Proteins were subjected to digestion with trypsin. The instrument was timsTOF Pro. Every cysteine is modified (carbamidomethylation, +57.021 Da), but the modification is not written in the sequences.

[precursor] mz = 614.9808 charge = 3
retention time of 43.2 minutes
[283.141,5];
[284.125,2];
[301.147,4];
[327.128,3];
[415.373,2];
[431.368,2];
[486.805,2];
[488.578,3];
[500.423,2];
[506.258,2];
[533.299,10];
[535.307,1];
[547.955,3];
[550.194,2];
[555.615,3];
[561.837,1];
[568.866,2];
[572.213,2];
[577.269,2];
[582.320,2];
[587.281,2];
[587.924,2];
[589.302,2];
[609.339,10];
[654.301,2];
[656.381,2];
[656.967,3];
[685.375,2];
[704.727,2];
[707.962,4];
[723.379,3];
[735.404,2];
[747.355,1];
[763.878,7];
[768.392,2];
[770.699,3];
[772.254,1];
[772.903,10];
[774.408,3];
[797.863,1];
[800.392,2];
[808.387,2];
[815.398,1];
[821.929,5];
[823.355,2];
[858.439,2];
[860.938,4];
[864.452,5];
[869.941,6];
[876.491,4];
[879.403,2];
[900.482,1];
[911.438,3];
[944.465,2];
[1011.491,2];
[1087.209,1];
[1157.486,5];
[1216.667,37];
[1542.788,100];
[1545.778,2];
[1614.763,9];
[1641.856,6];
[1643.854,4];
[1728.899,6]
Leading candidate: NSVPNDPRSPFVTSGIR [highly likely]
Modifications: none
Molecular formula: C79H127N25O26
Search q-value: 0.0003
Observed mass: 1841.921 Da
Residues the ladder does not order: N5-D6, P7-S9, P10-V12, T13-R17
Assigned peaks:
b3-H2O: 283.14
b3-NH3: 284.13
b3: 301.15
int. PND: 327.13
y5: 533.30
y15^3+: 547.96
y13^2+: 723.38
y8: 876.49
y11: 1216.67
y14: 1542.79
y15: 1641.86
y16: 1728.90